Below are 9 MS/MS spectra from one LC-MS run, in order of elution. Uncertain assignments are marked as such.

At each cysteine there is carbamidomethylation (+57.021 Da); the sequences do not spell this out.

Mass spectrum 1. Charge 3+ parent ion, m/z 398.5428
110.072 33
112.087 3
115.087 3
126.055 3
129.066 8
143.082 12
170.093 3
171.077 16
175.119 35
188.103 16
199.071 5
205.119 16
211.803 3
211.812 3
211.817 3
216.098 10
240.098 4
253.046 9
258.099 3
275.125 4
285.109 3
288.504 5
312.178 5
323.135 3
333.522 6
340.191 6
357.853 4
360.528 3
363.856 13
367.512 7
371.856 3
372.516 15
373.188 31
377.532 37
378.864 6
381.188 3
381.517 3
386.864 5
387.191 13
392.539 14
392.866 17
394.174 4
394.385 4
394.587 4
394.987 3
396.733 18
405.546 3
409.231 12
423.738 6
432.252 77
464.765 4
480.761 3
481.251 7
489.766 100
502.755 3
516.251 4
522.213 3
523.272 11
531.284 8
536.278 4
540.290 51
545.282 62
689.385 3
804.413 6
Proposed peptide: NTDALRNPHR (99%)
Theoretical neutral mass: 1192.6061 Da
Precursor neutral mass: 1192.607 Da
Ions assigned:
110.072 33 Imm-H
112.087 3 Imm-R-NH3
115.087 3 none
126.055 3 none
129.066 8 none
143.082 12 none
170.093 3 none
171.077 16 none
175.119 35 y1
188.103 16 a2
199.071 5 b2-NH3
205.119 16 y3++
211.803 3 none
211.812 3 none
211.817 3 none
216.098 10 b2
240.098 4 none
253.046 9 none
258.099 3 none
275.125 4 none
285.109 3 none
288.504 5 y7+++
312.178 5 y2
323.135 3 none
333.522 6 none
340.191 6 y5++
357.853 4 none
360.528 3 y9+++
363.856 13 none
367.512 7 none
371.856 3 none
372.516 15 none
373.188 31 none
377.532 37 none
378.864 6 none
381.188 3 none
381.517 3 none
386.864 5 none
387.191 13 none
392.539 14 precursor-H2O+++
392.866 17 precursor-NH3+++
394.174 4 none
394.385 4 none
394.587 4 none
394.987 3 none
396.733 18 y6++
405.546 3 none
409.231 12 y3
423.738 6 y7-NH3++
432.252 77 y7++
464.765 4 none
480.761 3 y8-H2O++
481.251 7 y8-NH3++
489.766 100 y8++
502.755 3 none
516.251 4 none
522.213 3 none
523.272 11 y4
531.284 8 y9-H2O++
536.278 4 none
540.290 51 y9++
545.282 62 none
689.385 3 none
804.413 6 none

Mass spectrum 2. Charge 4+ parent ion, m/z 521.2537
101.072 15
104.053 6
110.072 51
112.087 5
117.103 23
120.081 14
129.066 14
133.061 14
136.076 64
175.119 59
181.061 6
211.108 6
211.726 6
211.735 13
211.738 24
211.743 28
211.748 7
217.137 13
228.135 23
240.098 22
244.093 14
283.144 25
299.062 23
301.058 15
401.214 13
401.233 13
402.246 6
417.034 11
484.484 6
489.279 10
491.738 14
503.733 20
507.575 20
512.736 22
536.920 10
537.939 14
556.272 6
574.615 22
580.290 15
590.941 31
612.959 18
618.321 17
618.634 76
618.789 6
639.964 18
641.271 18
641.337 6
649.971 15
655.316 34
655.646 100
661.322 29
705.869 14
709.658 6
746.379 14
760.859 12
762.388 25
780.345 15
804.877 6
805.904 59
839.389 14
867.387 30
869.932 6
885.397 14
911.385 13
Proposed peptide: VQDQSNQLREHQENSLR isolated at M+1 (40%) or VQDQ(+0.98)SNQLREHQENSLR (40%)
Precursor neutral mass: 2080.986 Da (M+1 peak)
Ions assigned for the leading candidate:
101.072 15 Imm-Q
104.053 6 none
110.072 51 Imm-H
112.087 5 Imm-R-NH3
117.103 23 none
120.081 14 none
129.066 14 none
133.061 14 none
136.076 64 none
175.119 59 y1
181.061 6 none
211.108 6 b2-NH3
211.726 6 none
211.735 13 none
211.738 24 none
211.743 28 none
211.748 7 none
217.137 13 none
228.135 23 b2
240.098 22 none
244.093 14 none
283.144 25 none
299.062 23 none
301.058 15 none
401.214 13 none
401.233 13 none
402.246 6 none
417.034 11 none
484.484 6 none
489.279 10 y4
491.738 14 none
503.733 20 none
507.575 20 none
512.736 22 none
536.920 10 none
537.939 14 none
556.272 6 none
574.615 22 none
580.290 15 y14+++
590.941 31 none
612.959 18 none
618.321 17 y5
618.634 76 y15+++
618.789 6 none
639.964 18 none
641.271 18 none
641.337 6 y10++
649.971 15 none
655.316 34 none
655.646 100 none
661.322 29 y16+++
705.869 14 none
709.658 6 none
746.379 14 y6
760.859 12 none
762.388 25 y12++
780.345 15 none
804.877 6 none
805.904 59 y13++
839.389 14 none
867.387 30 none
869.932 6 y14++
885.397 14 none
911.385 13 none

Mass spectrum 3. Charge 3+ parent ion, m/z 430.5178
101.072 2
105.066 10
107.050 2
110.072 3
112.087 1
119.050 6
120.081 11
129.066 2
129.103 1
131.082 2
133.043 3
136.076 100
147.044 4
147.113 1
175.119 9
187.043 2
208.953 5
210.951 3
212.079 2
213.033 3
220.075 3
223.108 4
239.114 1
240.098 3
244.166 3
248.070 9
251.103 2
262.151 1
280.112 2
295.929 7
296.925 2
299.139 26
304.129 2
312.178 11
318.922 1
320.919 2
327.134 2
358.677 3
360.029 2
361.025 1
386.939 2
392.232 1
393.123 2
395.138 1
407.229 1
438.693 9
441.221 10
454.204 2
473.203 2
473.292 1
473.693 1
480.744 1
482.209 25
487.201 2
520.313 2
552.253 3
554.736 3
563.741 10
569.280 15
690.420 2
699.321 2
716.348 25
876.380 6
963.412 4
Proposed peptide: YYSCFQEHR (99%)
Theoretical neutral mass: 1288.5295 Da
Precursor neutral mass: 1288.532 Da
Ions assigned:
101.072 2 Imm-Q
105.066 10 none
107.050 2 none
110.072 3 Imm-H
112.087 1 Imm-R-NH3
119.050 6 none
120.081 11 Imm-F
129.066 2 none
129.103 1 none
131.082 2 none
133.043 3 Imm-C(cam)
136.076 100 Imm-Y
147.044 4 none
147.113 1 none
175.119 9 y1
187.043 2 none
208.953 5 none
210.951 3 none
212.079 2 none
213.033 3 none
220.075 3 int SC-CO
223.108 4 int YS-CO
239.114 1 none
240.098 3 none
244.166 3 none
248.070 9 int SC
251.103 2 int YS
262.151 1 none
280.112 2 none
295.929 7 none
296.925 2 none
299.139 26 a2
304.129 2 none
312.178 11 y2
318.922 1 none
320.919 2 none
327.134 2 b2
358.677 3 y5++
360.029 2 none
361.025 1 none
386.939 2 none
392.232 1 none
393.123 2 none
395.138 1 int SCF
407.229 1 none
438.693 9 y6++
441.221 10 y3
454.204 2 none
473.203 2 y7-H2O++
473.292 1 none
473.693 1 y7-NH3++
480.744 1 none
482.209 25 y7++
487.201 2 none
520.313 2 none
552.253 3 y4-NH3
554.736 3 y8-H2O++
563.741 10 y8++
569.280 15 y4
690.420 2 none
699.321 2 y5-NH3
716.348 25 y5
876.380 6 y6
963.412 4 y7

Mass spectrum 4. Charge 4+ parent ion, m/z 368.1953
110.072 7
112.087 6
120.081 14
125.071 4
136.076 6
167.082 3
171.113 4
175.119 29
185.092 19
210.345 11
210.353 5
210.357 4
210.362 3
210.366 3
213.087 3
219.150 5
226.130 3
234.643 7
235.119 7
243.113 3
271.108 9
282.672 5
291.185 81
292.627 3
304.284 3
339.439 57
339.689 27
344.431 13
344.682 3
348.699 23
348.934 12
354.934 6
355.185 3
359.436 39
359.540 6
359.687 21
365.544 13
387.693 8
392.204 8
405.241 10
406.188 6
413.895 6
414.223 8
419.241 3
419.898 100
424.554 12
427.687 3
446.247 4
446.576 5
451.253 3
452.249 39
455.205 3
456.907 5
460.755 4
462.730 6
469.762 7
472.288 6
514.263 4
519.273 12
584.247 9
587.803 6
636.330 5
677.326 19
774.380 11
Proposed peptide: DPYRELDIHRR (99%)
Theoretical neutral mass: 1468.7535 Da
Precursor neutral mass: 1468.752 Da
Ions assigned:
110.072 7 Imm-H
112.087 6 Imm-R-NH3
120.081 14 none
125.071 4 none
136.076 6 Imm-Y
167.082 3 none
171.113 4 none
175.119 29 y1
185.092 19 a2
210.345 11 none
210.353 5 none
210.357 4 none
210.362 3 none
210.366 3 none
213.087 3 b2
219.150 5 none
226.130 3 y3-NH3++
234.643 7 y3++
235.119 7 none
243.113 3 none
271.108 9 none
282.672 5 y4-NH3++
291.185 81 y4++
292.627 3 none
304.284 3 none
339.439 57 y10++++
339.689 27 y5-H2O++
344.431 13 none
344.682 3 none
348.699 23 y5++
348.934 12 none
354.934 6 none
355.185 3 none
359.436 39 none
359.540 6 none
359.687 21 none
365.544 13 y8+++
387.693 8 b6++
392.204 8 none
405.241 10 y6++
406.188 6 none
413.895 6 none
414.223 8 none
419.241 3 none
419.898 100 y9+++
424.554 12 none
427.687 3 none
446.247 4 none
446.576 5 none
451.253 3 y3-NH3
452.249 39 y10+++
455.205 3 none
456.907 5 none
460.755 4 y7-H2O++
462.730 6 none
469.762 7 y7++
472.288 6 none
514.263 4 int RELD
519.273 12 none
584.247 9 none
587.803 6 none
636.330 5 none
677.326 19 none
774.380 11 b6

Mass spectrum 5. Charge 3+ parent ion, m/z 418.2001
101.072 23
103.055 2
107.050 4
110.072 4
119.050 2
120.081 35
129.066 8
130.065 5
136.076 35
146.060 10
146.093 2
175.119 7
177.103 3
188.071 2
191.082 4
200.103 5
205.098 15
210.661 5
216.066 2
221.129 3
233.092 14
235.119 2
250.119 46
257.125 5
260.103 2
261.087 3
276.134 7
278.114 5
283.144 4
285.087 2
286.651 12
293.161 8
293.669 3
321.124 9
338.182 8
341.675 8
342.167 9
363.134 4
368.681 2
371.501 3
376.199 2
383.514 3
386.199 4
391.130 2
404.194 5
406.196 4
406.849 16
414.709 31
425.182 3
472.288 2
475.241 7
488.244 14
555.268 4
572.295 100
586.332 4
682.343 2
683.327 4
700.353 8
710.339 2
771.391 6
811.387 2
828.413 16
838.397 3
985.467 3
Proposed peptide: NYFGAQPHYR (99%)
Theoretical neutral mass: 1251.5785 Da
Precursor neutral mass: 1251.578 Da
Ions assigned:
101.072 23 Imm-Q
103.055 2 none
107.050 4 none
110.072 4 Imm-H
119.050 2 none
120.081 35 Imm-F
129.066 8 int GA
130.065 5 none
136.076 35 Imm-Y
146.060 10 none
146.093 2 none
175.119 7 y1
177.103 3 int FG-CO
188.071 2 none
191.082 4 none
200.103 5 int AQ
205.098 15 int FG
210.661 5 none
216.066 2 none
221.129 3 none
233.092 14 none
235.119 2 int PH
250.119 46 a2
257.125 5 int GAQ
260.103 2 b2-H2O
261.087 3 b2-NH3
276.134 7 int FGA
278.114 5 b2
283.144 4 none
285.087 2 none
286.651 12 y4++
293.161 8 none
293.669 3 none
321.124 9 none
338.182 8 y2
341.675 8 none
342.167 9 y5-NH3++
363.134 4 none
368.681 2 none
371.501 3 none
376.199 2 none
383.514 3 none
386.199 4 y6++
391.130 2 none
404.194 5 int FGAQ
406.196 4 y7-NH3++
406.849 16 none
414.709 31 y7++
425.182 3 b3
472.288 2 none
475.241 7 y3
488.244 14 y8++
555.268 4 y4-NH3
572.295 100 y4
586.332 4 none
682.343 2 none
683.327 4 y5-NH3
700.353 8 y5
710.339 2 none
771.391 6 y6
811.387 2 y7-NH3
828.413 16 y7
838.397 3 none
985.467 3 none

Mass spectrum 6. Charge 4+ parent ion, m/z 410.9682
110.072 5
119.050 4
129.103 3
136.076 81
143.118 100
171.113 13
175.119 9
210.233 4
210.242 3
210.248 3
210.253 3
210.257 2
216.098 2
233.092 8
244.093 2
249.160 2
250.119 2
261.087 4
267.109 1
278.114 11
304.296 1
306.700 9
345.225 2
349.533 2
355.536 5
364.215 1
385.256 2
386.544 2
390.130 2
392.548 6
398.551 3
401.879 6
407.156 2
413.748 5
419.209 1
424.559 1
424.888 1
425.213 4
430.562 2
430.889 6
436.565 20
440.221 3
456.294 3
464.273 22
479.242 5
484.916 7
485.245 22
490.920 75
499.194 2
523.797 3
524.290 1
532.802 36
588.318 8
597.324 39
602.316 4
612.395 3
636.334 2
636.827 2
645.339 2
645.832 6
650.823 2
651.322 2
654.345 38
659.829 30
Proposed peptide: GLYNEHTVDRAPLR (99%)
Theoretical neutral mass: 1639.8431 Da
Precursor neutral mass: 1639.844 Da
Ions assigned:
110.072 5 Imm-H
119.050 4 none
129.103 3 none
136.076 81 Imm-Y
143.118 100 a2
171.113 13 b2
175.119 9 y1
210.233 4 none
210.242 3 none
210.248 3 none
210.253 3 none
210.257 2 none
216.098 2 int NE-CO
233.092 8 none
244.093 2 int NE
249.160 2 none
250.119 2 int YN-CO
261.087 4 none
267.109 1 int EH
278.114 11 int YN
304.296 1 none
306.700 9 y5++
345.225 2 none
349.533 2 none
355.536 5 y9+++
364.215 1 y6++
385.256 2 y3
386.544 2 none
390.130 2 none
392.548 6 none
398.551 3 y10+++
401.879 6 none
407.156 2 int YNE
413.748 5 y7++
419.209 1 none
424.559 1 none
424.888 1 none
425.213 4 none
430.562 2 none
430.889 6 none
436.565 20 y11+++
440.221 3 none
456.294 3 y4
464.273 22 y8++
479.242 5 none
484.916 7 none
485.245 22 none
490.920 75 y12+++
499.194 2 none
523.797 3 y9-H2O++
524.290 1 y9-NH3++
532.802 36 y9++
588.318 8 y10-H2O++
597.324 39 y10++
602.316 4 none
612.395 3 y5
636.334 2 none
636.827 2 none
645.339 2 y11-H2O++
645.832 6 y11-NH3++
650.823 2 none
651.322 2 none
654.345 38 y11++
659.829 30 none

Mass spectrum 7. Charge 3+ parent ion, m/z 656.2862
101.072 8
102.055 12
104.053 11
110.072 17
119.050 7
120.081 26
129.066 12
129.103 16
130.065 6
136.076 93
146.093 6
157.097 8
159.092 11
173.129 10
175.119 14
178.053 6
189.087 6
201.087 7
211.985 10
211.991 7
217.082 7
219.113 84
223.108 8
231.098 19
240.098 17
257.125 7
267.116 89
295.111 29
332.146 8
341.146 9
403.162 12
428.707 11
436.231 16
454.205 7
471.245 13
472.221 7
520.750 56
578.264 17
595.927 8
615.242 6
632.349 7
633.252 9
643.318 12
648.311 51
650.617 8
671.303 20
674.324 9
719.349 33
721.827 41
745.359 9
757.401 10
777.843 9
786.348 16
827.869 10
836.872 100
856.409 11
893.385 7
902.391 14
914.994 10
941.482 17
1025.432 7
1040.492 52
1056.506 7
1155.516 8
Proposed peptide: YMTETWDPSHAPDNFR (99%)
Theoretical neutral mass: 1965.8316 Da
Precursor neutral mass: 1965.837 Da
Ions assigned:
101.072 8 none
102.055 12 Imm-E
104.053 11 Imm-M
110.072 17 Imm-H
119.050 7 none
120.081 26 Imm-F
129.066 12 none
129.103 16 none
130.065 6 none
136.076 93 Imm-Y
146.093 6 none
157.097 8 none
159.092 11 Imm-W
173.129 10 none
175.119 14 y1
178.053 6 none
189.087 6 none
201.087 7 none
211.985 10 none
211.991 7 none
217.082 7 none
219.113 84 none
223.108 8 none
231.098 19 int TE
240.098 17 none
257.125 7 none
267.116 89 a2
295.111 29 b2
332.146 8 int TET
341.146 9 none
403.162 12 int TWD
428.707 11 y7++
436.231 16 y3
454.205 7 none
471.245 13 none
472.221 7 y8++
520.750 56 y9++
578.264 17 y10++
595.927 8 none
615.242 6 none
632.349 7 none
633.252 9 none
643.318 12 none
648.311 51 y5
650.617 8 none
671.303 20 y11++
674.324 9 none
719.349 33 y6
721.827 41 y12++
745.359 9 none
757.401 10 none
777.843 9 y13-NH3++
786.348 16 y13++
827.869 10 y14-H2O++
836.872 100 y14++
856.409 11 y7
893.385 7 y15-H2O++
902.391 14 y15++
914.994 10 none
941.482 17 none
1025.432 7 none
1040.492 52 y9
1056.506 7 none
1155.516 8 y10

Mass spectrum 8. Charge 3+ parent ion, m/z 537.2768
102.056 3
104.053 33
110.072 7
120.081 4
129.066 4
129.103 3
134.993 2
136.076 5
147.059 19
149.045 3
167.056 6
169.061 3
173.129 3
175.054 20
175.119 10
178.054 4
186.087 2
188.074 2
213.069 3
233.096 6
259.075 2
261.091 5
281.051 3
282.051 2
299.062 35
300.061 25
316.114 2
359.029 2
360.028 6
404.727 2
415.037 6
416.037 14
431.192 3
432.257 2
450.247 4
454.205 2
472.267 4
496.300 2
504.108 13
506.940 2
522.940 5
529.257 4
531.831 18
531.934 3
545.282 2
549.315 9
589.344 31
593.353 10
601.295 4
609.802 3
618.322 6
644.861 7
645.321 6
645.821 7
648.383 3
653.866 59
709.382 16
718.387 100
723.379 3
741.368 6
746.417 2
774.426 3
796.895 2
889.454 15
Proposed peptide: (+43.01)-MEEDSIRLPAHLR (99%)
Theoretical neutral mass: 1608.8042 Da
Precursor neutral mass: 1608.809 Da
Ions assigned:
102.056 3 Imm-E
104.053 33 Imm-M
110.072 7 Imm-H
120.081 4 none
129.066 4 none
129.103 3 none
134.993 2 none
136.076 5 none
147.059 19 a1
149.045 3 none
167.056 6 none
169.061 3 none
173.129 3 none
175.054 20 b1
175.119 10 y1
178.054 4 none
186.087 2 none
188.074 2 none
213.069 3 none
233.096 6 none
259.075 2 none
261.091 5 none
281.051 3 none
282.051 2 none
299.062 35 none
300.061 25 none
316.114 2 none
359.029 2 none
360.028 6 none
404.727 2 none
415.037 6 none
416.037 14 none
431.192 3 none
432.257 2 none
450.247 4 none
454.205 2 none
472.267 4 none
496.300 2 y4
504.108 13 none
506.940 2 none
522.940 5 none
529.257 4 none
531.831 18 y9++
531.934 3 none
545.282 2 none
549.315 9 none
589.344 31 y10++
593.353 10 y5
601.295 4 none
609.802 3 none
618.322 6 none
644.861 7 y11-H2O++
645.321 6 none
645.821 7 none
648.383 3 none
653.866 59 y11++
709.382 16 y12-H2O++
718.387 100 y12++
723.379 3 none
741.368 6 none
746.417 2 none
774.426 3 none
796.895 2 none
889.454 15 none

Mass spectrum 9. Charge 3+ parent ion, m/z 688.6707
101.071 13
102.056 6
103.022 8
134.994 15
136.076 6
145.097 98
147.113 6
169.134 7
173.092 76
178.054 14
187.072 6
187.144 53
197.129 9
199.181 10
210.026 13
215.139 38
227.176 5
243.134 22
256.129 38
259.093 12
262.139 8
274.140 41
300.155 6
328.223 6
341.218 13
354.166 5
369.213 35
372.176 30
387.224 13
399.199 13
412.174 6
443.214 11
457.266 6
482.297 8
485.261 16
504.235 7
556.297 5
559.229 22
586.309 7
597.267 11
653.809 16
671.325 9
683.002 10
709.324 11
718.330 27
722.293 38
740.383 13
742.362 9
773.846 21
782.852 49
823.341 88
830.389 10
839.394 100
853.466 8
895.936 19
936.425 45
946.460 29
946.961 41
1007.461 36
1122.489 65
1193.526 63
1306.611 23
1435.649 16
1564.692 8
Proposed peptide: TATIIEELADALTYCHDK (99%)
Theoretical neutral mass: 2062.9881 Da
Precursor neutral mass: 2062.990 Da
Ions assigned:
101.071 13 none
102.056 6 Imm-E
103.022 8 none
134.994 15 none
136.076 6 Imm-Y
145.097 98 a2
147.113 6 y1
169.134 7 none
173.092 76 b2
178.054 14 none
187.072 6 int AD
187.144 53 int TI-CO
197.129 9 int TI-H2O
199.181 10 int II-CO
210.026 13 none
215.139 38 int TI
227.176 5 int II
243.134 22 int IE
256.129 38 b3-H2O
259.093 12 int EE
262.139 8 y2
274.140 41 b3
300.155 6 int LAD
328.223 6 int TII
341.218 13 none
354.166 5 int IEE-H2O
369.213 35 b4-H2O
372.176 30 int IEE
387.224 13 b4
399.199 13 y3
412.174 6 y6++
443.214 11 int EELA
457.266 6 int TIIE
482.297 8 b5-H2O
485.261 16 int IIEE
504.235 7 y8++
556.297 5 none
559.229 22 y4
586.309 7 none
597.267 11 y10++
653.809 16 y11++
671.325 9 none
683.002 10 none
709.324 11 y12-H2O++
718.330 27 y12++
722.293 38 y5
740.383 13 b7-H2O
742.362 9 none
773.846 21 y13-H2O++
782.852 49 y13++
823.341 88 y6
830.389 10 y14-H2O++
839.394 100 y14++
853.466 8 b8-H2O
895.936 19 y15++
936.425 45 y7
946.460 29 y16++
946.961 41 y16++ isotope
1007.461 36 y8
1122.489 65 y9
1193.526 63 y10
1306.611 23 y11
1435.649 16 y12
1564.692 8 y13

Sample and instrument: The sample material stems from Homo sapiens. The sample: strain: U2OS; material: cells; method: Q Exactive HF; fraction: F3. Digestion of the proteins employed trypsin. Acquired with HCD fragmentation.